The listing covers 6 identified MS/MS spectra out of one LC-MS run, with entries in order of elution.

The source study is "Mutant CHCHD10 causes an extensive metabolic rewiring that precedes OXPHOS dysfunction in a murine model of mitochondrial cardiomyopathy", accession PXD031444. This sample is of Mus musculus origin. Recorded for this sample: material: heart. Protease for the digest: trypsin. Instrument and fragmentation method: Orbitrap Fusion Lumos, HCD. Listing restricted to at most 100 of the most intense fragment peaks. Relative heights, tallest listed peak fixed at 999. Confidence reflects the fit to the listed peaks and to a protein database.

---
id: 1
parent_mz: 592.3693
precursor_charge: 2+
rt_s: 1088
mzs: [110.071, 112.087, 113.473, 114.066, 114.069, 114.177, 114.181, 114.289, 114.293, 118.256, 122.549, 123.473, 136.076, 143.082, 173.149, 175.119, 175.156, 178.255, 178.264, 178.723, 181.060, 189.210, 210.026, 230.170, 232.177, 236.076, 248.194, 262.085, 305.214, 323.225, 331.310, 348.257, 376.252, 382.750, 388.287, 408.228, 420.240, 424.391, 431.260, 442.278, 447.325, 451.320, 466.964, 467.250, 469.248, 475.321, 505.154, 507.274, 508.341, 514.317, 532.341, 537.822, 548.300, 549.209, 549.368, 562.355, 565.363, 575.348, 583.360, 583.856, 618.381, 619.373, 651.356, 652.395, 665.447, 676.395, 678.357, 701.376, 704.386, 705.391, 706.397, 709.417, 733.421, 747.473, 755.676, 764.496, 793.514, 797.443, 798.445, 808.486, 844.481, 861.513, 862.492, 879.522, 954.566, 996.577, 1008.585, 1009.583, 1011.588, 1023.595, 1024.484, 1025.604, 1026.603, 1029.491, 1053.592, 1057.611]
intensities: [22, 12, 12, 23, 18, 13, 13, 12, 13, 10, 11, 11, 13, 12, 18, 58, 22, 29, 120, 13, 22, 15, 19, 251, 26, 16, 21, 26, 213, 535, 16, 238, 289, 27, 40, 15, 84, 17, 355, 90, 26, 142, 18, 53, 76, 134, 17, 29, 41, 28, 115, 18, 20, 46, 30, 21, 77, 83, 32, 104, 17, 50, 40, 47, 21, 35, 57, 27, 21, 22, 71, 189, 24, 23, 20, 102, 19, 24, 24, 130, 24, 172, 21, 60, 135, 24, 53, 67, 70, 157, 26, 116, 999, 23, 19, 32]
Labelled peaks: y1 at 451.320, y2 at 508.341, y3 at 565.363, y4 at 652.395, y5 at 709.417, y6 at 808.486, b1 at 376.252, b2 at 475.321, b3 at 532.341, b4 at 619.373, b5 at 676.395, b6 at 733.421, a1 at 348.257, a2 at 447.325, precursor-H2O^2 at 583.360, precursor-NH3^2 at 583.856, intact tag at 305.214
Proposed peptide: (+304.21)-AVGSGGK(+304.21)
Conf.: 0.99
Formula: C39[13C]14H92N10[15N]4O15

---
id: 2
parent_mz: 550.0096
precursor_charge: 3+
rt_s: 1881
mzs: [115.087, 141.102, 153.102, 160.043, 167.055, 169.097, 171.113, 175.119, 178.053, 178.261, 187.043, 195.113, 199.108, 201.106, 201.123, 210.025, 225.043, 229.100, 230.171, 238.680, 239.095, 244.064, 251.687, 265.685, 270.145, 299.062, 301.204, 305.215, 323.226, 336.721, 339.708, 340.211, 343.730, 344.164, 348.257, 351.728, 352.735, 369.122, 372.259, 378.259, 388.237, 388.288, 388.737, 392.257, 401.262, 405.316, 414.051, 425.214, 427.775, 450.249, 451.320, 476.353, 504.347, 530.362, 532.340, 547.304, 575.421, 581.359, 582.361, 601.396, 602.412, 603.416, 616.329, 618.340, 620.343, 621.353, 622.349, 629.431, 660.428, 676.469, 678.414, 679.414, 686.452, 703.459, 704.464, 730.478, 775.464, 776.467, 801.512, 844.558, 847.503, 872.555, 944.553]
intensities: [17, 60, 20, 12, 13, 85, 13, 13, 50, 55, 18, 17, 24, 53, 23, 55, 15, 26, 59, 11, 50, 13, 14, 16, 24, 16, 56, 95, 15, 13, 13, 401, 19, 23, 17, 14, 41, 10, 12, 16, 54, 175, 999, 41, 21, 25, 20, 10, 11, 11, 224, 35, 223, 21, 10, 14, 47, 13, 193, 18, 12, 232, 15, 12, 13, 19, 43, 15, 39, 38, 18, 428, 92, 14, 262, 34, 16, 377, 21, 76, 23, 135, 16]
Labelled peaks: y1 at 451.320, y2 at 582.361, y3 at 679.414, y3^2 at 340.211, y4 at 776.467, y4^2 at 388.737, y5 at 847.503, y6 at 944.553, b2 at 504.347, b3 at 603.416, b4 at 704.464, b4^2 at 352.735, b5 at 801.512, b5^2 at 401.262, b6 at 872.555, b4-H2O at 686.452, b4-H2O^2 at 343.730, b5-H2O^2 at 392.257, b6-H2O^2 at 427.775, a1 at 405.316, a2 at 476.353, a3 at 575.421, a4 at 676.469, a6 at 844.558, int(PA-CO) at 141.102, int(PA) at 169.097, int(AV) at 171.113, int(PP) at 195.113, int(TP) at 199.108, int(PM-CO) at 201.106, int(VT) at 201.123, int(PM) at 229.100, int(TPA) at 270.145, intact tag at 305.215
Proposed peptide: K(+304.21)AVTPAPPMK(+304.21)
Conf.: 0.95
Formula: C63[13C]14H132N14[15N]4O18S

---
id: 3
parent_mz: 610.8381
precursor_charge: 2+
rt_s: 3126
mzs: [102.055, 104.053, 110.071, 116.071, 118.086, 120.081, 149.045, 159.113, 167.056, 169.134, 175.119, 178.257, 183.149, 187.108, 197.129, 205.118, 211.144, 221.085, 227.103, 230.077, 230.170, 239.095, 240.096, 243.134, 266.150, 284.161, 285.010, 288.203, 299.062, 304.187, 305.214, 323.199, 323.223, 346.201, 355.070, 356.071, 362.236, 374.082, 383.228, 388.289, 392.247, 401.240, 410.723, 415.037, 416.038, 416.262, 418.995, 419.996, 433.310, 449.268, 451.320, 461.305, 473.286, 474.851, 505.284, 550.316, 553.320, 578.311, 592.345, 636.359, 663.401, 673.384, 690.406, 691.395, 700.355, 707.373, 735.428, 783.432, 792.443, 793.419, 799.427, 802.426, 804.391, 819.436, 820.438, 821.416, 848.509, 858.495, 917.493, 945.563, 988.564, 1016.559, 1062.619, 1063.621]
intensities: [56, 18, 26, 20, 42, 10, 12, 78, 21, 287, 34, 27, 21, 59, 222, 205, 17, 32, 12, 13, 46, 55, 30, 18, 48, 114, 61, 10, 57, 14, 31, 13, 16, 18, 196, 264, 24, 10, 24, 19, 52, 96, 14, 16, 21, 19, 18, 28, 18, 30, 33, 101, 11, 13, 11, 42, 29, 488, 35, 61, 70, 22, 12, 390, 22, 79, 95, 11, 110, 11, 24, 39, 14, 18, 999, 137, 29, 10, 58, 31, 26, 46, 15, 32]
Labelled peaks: y1 at 118.086, y2 at 205.118, y3 at 304.187, y4 at 401.240, b1 at 392.247, b2 at 449.268, b3 at 578.311, b4 at 691.395, b5 at 820.438, b6 at 917.493, b7 at 1016.559, y2-H2O at 187.108, y4-H2O at 383.228, b4-H2O at 673.384, b5-H2O at 802.426, a3 at 550.316, a4 at 663.401, a5 at 792.443, a7 at 988.564, int(PV-CO) at 169.134, int(PV) at 197.129, int(EP) at 227.103, int(EI) at 243.134, int(PVS-H2O) at 266.150, int(PVS) at 284.161, Imm-E at 102.055, intact tag at 305.214
Proposed peptide: (+304.21)-SGEIEPVSV
Conf.: 0.99
Formula: C47[13C]7H90N10[15N]2O19

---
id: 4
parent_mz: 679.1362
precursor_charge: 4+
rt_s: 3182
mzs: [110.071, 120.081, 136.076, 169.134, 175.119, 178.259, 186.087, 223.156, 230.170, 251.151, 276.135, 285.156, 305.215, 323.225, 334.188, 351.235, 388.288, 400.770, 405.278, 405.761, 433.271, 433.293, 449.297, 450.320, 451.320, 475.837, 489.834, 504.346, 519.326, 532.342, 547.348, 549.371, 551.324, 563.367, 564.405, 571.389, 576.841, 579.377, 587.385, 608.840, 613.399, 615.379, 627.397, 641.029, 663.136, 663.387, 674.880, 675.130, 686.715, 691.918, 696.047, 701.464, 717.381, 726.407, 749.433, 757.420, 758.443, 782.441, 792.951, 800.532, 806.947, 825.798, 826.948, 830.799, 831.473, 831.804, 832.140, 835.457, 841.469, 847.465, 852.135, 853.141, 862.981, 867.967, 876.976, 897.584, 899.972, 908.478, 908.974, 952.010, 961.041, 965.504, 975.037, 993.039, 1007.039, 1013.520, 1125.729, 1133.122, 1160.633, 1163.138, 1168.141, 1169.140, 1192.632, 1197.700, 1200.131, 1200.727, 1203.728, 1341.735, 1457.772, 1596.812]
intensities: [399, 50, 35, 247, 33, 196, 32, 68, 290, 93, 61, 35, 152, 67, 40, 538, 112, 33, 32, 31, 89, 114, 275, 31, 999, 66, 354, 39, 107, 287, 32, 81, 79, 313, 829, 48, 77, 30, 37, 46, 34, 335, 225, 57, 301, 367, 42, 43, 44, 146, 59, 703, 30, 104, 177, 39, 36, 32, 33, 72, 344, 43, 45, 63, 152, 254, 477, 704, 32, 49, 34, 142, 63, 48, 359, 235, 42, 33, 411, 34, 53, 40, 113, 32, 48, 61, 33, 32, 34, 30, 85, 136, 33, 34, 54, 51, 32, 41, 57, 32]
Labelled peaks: y1 at 451.320, y2 at 564.405, y3 at 701.464, y3^2 at 351.235, y4 at 800.532, y4^2 at 400.770, y5 at 897.584, y5^2 at 449.297, y7^2 at 551.324, y8^2 at 608.840, b1 at 433.271, b2^2 at 433.293, b3^2 at 489.834, b4 at 1125.729, b4^2 at 563.367, b5^2 at 627.397, b6^2 at 691.918, b7^2 at 749.433, b8^2 at 806.947, b9^2 at 835.457, b10^2 at 908.974, b12^2 at 1007.039, b13^3 at 717.381, y7-CH4SO^2 at 519.326, y8-CH4SO^2 at 576.841, b9-NH3^2 at 826.948, b10-H2O^2 at 899.972, a1 at 405.278, precursor-CH4SO^4 at 663.136, precursor-NH3^4 at 674.880, int(HL-CO) at 223.156, int(HL) at 251.151, int(FQ) at 276.135, int(PVH) at 334.188, Imm-H at 110.071, Imm-F at 120.081, intact tag at 305.215, precursor-CH4SO^4 isotope at 663.387, precursor-NH3^4 isotope at 675.130
Proposed peptide: (+304.21)-QK(+304.21)LFQEDN(+0.98)GM(+15.99)PVHLK(+304.21)
Conf.: 0.99
Formula: C103[13C]21H200N24[15N]6O34S

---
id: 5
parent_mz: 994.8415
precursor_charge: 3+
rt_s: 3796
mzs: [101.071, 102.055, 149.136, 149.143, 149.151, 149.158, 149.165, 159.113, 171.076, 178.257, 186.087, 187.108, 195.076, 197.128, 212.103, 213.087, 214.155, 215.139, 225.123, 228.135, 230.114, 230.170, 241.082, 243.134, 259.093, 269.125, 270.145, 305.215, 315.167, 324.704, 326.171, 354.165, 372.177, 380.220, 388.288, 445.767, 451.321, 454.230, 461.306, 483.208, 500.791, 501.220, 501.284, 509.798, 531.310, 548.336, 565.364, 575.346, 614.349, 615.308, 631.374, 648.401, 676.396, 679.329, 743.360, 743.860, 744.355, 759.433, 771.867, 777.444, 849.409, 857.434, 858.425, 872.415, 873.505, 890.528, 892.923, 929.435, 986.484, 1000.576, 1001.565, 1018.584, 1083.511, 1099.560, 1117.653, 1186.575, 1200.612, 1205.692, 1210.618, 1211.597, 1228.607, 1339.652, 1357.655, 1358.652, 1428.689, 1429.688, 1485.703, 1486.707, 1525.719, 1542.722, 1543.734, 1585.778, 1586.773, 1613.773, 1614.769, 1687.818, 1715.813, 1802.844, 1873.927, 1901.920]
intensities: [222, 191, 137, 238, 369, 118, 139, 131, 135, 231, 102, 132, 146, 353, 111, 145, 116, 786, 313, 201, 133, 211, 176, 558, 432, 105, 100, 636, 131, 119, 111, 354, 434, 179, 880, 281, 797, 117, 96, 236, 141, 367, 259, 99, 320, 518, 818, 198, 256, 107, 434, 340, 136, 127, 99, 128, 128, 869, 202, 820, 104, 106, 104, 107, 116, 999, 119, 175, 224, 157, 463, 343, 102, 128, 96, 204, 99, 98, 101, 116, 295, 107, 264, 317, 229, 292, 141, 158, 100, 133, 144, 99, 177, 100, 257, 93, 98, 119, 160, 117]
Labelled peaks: y1 at 451.321, y2 at 565.364, b2 at 243.134, b3 at 372.177, b4 at 501.220, b8 at 986.484, b9 at 1099.560, b10 at 1228.607, b11 at 1357.655, b11^2 at 679.329, b12 at 1428.689, b13 at 1485.703, b13^2 at 743.360, b14 at 1542.722, b14^2 at 771.867, b15 at 1613.773, y2-NH3 at 548.336, y3-CH4SO at 648.401, y4-CH4SO at 777.444, y5-CH4SO at 890.528, y6-CH4SO at 1018.584, y7-CH4SO at 1117.653, b2-H2O at 225.123, b3-H2O at 354.165, b4-H2O at 483.208, b11-H2O at 1339.652, b14-NH3 at 1525.719, b17-NH3^2 at 892.923, a1 at 102.055, a2 at 215.139, a10 at 1200.612, a15 at 1585.778, int(AGG) at 186.087, int(GAT-H2O) at 212.103, int(GAT) at 230.114, int(SVQ) at 315.167, Imm-Q at 101.071, intact tag at 305.215, b13^2 isotope at 743.860, b13^2 2nd isotope at 744.355, b11 isotope at 1358.652, b12 isotope at 1429.688, b13 isotope at 1486.707, b14 isotope at 1543.734, a15 isotope at 1586.773
Proposed peptide: ELEEISERLEEAGGATSVQIEM(+15.99)NK(+304.21)
Conf.: 0.98
Formula: C118[13C]7H209N31[15N]2O48S

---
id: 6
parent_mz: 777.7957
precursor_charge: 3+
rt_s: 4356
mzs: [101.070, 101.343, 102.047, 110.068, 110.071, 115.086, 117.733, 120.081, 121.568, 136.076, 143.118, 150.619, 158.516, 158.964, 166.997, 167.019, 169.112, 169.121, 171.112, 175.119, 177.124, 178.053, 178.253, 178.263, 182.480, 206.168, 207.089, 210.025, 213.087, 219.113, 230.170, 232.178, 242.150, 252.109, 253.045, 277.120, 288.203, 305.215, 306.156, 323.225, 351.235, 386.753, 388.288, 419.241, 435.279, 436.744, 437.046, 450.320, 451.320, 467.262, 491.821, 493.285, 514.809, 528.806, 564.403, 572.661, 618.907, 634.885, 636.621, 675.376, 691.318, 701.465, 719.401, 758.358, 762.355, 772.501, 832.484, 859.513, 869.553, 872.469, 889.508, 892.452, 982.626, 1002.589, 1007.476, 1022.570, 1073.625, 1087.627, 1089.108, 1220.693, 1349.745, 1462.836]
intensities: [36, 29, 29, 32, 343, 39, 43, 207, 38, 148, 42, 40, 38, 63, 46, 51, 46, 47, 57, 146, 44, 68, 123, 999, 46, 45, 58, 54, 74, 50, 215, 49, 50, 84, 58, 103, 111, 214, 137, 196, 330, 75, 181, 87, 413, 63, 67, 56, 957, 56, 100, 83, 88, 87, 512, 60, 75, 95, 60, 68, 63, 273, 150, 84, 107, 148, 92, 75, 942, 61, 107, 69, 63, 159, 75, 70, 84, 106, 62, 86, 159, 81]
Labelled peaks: y1 at 451.320, y2 at 564.403, y3 at 701.465, y3^2 at 351.235, y4 at 772.501, y4^2 at 386.753, y5 at 869.553, y5^2 at 435.279, y6 at 982.626, y6^2 at 491.821, b4 at 719.401, b5 at 832.484, b6 at 889.508, b7 at 1002.589, b8 at 1073.625, b9 at 1220.693, b10 at 1349.745, b10^2 at 675.376, b11 at 1462.836, b6-NH3 at 872.469, b6-NH3^2 at 436.744, b7-NH3^2 at 493.285, b8-NH3^2 at 528.806, int(LG-CO) at 143.118, int(LG) at 171.112, int(AF) at 219.113, int(GLA) at 242.150, int(FE) at 277.120, int(PAH) at 306.156, int(IPAH) at 419.241, Imm-H at 110.071, Imm-F at 120.081, intact tag at 305.215
Proposed peptide: NGK(+304.21)DLGLAFEIPAHIK(+304.21)
Conf.: 0.99
Formula: C95[13C]14H177N23[15N]4O28